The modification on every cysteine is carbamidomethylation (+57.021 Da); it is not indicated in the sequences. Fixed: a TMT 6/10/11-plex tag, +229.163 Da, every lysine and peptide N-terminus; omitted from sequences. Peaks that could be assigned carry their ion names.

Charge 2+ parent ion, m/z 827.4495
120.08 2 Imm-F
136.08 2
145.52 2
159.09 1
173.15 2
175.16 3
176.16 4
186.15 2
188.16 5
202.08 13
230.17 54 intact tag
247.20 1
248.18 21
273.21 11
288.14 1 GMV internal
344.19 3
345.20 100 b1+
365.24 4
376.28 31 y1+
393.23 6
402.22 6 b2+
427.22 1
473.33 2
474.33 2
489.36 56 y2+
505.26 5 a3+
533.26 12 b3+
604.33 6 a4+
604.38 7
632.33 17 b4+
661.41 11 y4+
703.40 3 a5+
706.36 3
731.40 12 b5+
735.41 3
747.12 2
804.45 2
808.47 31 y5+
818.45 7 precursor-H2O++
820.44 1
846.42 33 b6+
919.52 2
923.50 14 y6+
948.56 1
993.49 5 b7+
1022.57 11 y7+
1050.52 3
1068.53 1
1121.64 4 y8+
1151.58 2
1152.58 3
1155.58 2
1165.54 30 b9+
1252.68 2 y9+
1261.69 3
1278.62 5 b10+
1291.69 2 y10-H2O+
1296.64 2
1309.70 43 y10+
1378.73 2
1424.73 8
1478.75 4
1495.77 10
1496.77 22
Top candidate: N[Deamidated]GMVVDFGDIK
Match confidence: very strong, 99%
Modifications: deamidation on N1 | Theoretical neutral mass: 1652.8849 Da | Mass error: -0.3 ppm | Intensity explained: 75% | Cleavages seen: 9 of 10 | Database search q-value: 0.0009

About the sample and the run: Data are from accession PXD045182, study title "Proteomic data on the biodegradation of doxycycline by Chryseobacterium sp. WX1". Derived from Chryseobacterium sp. P567. Sample conditions: strain: WX1; material: cells; time: 24 h; medium: doxycycline degradation medium. Protein cleavage by trypsin. Instrument and fragmentation method: Orbitrap Exploris 480, HCD.